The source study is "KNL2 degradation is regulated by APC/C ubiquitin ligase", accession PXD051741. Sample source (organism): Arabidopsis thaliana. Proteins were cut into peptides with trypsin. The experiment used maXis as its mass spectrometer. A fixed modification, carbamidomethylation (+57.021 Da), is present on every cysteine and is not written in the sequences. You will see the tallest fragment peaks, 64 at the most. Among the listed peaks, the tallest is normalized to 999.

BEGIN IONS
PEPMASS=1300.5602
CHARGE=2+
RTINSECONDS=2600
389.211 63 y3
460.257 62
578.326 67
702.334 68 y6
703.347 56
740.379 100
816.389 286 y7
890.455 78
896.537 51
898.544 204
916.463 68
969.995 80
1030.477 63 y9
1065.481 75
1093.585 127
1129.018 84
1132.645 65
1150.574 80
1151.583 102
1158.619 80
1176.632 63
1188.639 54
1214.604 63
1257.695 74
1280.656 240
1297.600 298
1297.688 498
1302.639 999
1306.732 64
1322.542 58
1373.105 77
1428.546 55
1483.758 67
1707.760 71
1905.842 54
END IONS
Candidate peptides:
1. EIANPEAAEEEEEEDVNPSEVDR - about even
Measured neutral mass: 2599.106 Da